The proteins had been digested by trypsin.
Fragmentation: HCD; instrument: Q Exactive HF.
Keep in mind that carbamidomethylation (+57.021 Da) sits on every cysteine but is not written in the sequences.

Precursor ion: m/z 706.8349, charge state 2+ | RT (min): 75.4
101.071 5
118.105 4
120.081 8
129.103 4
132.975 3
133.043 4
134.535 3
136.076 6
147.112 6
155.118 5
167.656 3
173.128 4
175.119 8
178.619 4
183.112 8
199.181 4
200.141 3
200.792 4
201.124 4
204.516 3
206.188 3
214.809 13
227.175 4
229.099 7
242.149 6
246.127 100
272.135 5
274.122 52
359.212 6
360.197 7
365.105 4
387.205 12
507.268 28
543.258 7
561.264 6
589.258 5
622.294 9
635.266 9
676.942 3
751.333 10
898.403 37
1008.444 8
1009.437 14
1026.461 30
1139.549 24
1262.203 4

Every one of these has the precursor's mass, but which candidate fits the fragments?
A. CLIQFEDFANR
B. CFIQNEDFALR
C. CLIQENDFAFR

Choose A, CLIQFEDFANR. Matching the b and y ions to the spectrum gives 10 for A, 1 for B and 6 for C.

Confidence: 99%
Annotated peaks: 101.071 immonium Q | 120.081 immonium F | 133.043 a1 | 175.119 y1 | 199.181 int. LI-CO | 227.175 int. LI | 242.149 int. IQ | 246.127 a2 | 272.135 y2-NH3 | 274.122 b2 | 359.212 a3 | 360.197 y3 | 387.205 b3 | 507.268 y4 | 561.264 y9-H2O^2 | 622.294 y5 | 751.333 y6 | 898.403 y7 | 1008.444 y8-H2O | 1009.437 y8-NH3 | 1026.461 y8 | 1139.549 y9